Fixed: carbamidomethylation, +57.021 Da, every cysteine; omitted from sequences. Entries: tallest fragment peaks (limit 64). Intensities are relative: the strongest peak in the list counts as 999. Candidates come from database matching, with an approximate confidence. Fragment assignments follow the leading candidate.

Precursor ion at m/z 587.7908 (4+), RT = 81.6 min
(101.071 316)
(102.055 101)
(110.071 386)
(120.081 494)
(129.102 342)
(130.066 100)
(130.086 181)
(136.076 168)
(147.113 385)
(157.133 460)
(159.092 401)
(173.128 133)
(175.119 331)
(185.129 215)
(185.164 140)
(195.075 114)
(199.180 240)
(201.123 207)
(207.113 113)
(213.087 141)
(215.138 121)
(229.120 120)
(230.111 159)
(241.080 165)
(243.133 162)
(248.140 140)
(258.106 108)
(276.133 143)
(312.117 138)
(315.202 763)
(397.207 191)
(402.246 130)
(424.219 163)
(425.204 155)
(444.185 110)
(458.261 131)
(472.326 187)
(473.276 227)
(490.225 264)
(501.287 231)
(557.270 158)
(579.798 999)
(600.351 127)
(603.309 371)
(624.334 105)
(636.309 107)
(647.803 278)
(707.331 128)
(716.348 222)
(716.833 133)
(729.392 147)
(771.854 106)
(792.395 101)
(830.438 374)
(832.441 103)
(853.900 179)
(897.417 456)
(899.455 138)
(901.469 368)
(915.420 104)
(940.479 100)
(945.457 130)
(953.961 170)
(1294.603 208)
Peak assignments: 101.071 -> a1+ | 102.055 -> immonium E | 110.071 -> immonium H | 120.081 -> immonium F | 129.102 -> y1-H2O+ | 130.086 -> y1-NH3+ | 147.113 -> y1+ | 157.133 -> internal AI-CO | 159.092 -> immonium W | 185.129 -> internal AI | 201.123 -> y2-NH3+ | 213.087 -> internal PD | 229.120 -> internal EV | 230.111 -> a2+ | 241.080 -> b2-NH3+ | 248.140 -> internal FQ-CO | 258.106 -> b2+ | 276.133 -> internal FQ | 312.117 -> b3-NH3+ | 315.202 -> y3+ | 424.219 -> b4-H2O+ | 425.204 -> b4-NH3+ | 501.287 -> y4+ | 600.351 -> y5+ | 624.334 -> b6-H2O+ | 636.309 -> y16+++ | 647.803 -> y11++ | 707.331 -> y12-H2O++ | 716.348 -> y12++ | 729.392 -> y6+ | 771.854 -> y13-NH3++ | 830.438 -> y7+ | 853.900 -> y14++ | 897.417 -> y15++ | 899.455 -> b8-H2O+ | 915.420 -> b16-H2O++ | 945.457 -> y8+ | 953.961 -> y16++ | 1294.603 -> y11+
Plausible peptides:
#1 QEAIISFQHPDHDTEVWPAK [secure, 99%]
Calculated mass: 2347.1233 Da | Precursor mass error: +4.6 ppm | Intensity explained: 63% | Bond coverage: 13 of 19 | Measured neutral mass: 2347.134 Da | Order not fixed by the main ion series: Q1-E2, A3-I4, F7-Q8, P10-H12, P18-A19

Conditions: Enzymatic digestion was performed using trypsin. Spectra from Orbitrap Exploris 480, fragmentation method HCD.